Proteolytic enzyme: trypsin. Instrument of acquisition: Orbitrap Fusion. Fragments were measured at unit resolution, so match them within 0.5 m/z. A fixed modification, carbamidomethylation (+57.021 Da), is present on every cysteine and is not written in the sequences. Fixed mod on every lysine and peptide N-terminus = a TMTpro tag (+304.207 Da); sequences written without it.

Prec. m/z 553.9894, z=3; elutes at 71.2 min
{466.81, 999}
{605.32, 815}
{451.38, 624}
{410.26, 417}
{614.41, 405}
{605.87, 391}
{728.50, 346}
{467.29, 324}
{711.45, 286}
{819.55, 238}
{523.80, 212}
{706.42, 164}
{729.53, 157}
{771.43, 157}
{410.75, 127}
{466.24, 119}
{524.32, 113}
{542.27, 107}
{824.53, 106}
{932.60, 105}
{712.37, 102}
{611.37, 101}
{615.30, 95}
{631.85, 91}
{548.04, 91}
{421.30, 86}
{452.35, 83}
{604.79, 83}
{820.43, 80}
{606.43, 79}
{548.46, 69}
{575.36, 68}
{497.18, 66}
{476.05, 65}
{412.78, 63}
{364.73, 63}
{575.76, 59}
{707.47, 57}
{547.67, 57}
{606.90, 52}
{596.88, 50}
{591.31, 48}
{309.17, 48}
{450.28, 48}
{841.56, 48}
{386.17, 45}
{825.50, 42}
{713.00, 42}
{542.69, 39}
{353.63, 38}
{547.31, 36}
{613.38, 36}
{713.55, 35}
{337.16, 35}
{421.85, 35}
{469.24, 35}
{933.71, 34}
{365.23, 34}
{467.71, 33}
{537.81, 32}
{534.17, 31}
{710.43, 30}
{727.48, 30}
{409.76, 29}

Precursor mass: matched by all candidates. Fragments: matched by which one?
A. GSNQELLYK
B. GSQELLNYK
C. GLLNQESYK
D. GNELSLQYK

B - GSQELLNYK.

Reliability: very high
Assigned peaks: 410.26 is b5++ | 421.30 is a2+ or y4++ | 451.38 is y1+ | 452.35 is y1+ isotope | 466.81 is b6++ | 523.80 is b7++ | 542.27 is y6++ | 548.04 is precursor-H2O+++ | 605.32 is b8++ | 614.41 is y2+ | 615.30 is y2+ isotope | 706.42 is b4+ | 707.47 is b4+ isotope | 710.43 is y3-H2O+ | 711.45 is y3-NH3+ | 712.37 is y3-NH3+ isotope | 728.50 is y3+ | 729.53 is y3+ isotope | 819.55 is b5+ | 820.43 is b5+ isotope | 824.53 is y4-NH3+ | 825.50 is y4-NH3+ isotope | 841.56 is y4+ | 932.60 is b6+ | 933.71 is b6+ isotope